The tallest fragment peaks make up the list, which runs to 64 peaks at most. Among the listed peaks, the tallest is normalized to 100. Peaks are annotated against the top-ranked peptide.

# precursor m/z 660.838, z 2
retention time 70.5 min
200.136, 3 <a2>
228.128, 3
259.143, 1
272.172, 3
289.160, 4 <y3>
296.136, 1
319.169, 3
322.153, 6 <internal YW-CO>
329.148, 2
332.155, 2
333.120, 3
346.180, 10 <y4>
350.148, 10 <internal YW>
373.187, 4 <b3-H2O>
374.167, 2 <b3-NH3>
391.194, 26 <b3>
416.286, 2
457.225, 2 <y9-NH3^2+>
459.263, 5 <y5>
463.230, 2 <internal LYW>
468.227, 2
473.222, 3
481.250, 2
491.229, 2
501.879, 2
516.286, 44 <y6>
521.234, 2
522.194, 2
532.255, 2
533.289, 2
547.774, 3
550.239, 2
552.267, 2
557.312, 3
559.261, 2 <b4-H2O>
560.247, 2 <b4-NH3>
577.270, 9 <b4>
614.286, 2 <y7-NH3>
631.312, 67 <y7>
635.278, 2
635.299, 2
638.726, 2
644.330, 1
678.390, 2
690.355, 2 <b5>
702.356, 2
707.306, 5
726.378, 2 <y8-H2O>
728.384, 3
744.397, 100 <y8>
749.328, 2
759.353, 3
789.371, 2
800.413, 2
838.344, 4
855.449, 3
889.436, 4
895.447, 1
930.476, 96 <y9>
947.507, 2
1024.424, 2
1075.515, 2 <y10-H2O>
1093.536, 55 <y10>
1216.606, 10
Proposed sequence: NLYWIDGIGGGR
Est. probability: 0.99
Other contenders: none close
Modified residues: none
Molecular formula: C60H89N17O17
Monoisotopic mass: 1319.6622 Da
Explained intensity: 82%
Backbone bonds with an ion: 8 of 11
Measured neutral mass: 1319.661 Da
Residues the ladder does not order: N1-L2, G10-R12

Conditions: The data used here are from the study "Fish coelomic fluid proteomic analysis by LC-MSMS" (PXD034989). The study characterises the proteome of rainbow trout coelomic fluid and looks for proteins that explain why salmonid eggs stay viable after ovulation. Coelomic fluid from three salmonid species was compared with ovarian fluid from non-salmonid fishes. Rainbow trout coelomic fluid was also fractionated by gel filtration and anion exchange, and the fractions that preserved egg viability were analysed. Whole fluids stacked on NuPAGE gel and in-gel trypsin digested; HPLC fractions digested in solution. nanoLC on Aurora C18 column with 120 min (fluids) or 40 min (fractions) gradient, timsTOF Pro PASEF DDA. Peptides were produced with trypsin as the protease. Data acquired on timsTOF Pro.